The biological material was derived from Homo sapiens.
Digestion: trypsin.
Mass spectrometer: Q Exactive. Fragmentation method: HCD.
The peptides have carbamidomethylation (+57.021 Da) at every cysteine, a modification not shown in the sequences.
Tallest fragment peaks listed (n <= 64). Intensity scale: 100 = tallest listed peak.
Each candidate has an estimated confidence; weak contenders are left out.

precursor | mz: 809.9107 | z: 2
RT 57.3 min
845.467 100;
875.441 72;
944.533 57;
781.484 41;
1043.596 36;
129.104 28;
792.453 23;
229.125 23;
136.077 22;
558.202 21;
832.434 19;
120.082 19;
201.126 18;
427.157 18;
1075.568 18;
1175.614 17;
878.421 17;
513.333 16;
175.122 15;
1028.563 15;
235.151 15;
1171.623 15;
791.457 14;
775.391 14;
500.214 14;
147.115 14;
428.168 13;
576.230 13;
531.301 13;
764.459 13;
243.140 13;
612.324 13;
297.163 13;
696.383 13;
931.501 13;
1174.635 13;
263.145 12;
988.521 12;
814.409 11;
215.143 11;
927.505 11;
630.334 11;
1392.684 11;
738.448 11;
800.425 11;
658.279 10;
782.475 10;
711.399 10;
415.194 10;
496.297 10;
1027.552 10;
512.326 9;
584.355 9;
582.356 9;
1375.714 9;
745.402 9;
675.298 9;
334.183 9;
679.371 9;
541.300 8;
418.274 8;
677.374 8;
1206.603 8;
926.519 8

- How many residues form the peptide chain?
  It contains 15 residues.

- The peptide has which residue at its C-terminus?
  Residue: lysine (K).

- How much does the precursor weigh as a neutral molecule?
  1617.807 Da, i.e. (m/z − 1.00728) × 2.

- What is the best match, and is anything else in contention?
  ESNNMVVPAMQLASK
Match confidence: confident, 99%

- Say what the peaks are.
  129.104 y1-H2O, 147.115 y1, 418.274 y4, 427.157 b4-H2O, 558.202 b5-H2O, 612.324 int(PAMQLA), 675.298 b6, 677.374 y6, 745.402 y14^2, 845.467 y8, 926.519 y9-H2O, 927.505 y9-NH3, 944.533 y9, 1043.596 y10, 1174.635 y11

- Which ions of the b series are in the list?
  b6.

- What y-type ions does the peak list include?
  y1, y4, y6, y8, y9, y10, y11 and y14.

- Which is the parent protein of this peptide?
  MAU2 chromatid cohesion factor homolog (MAU2, Q9Y6X3), residues 517 to 531.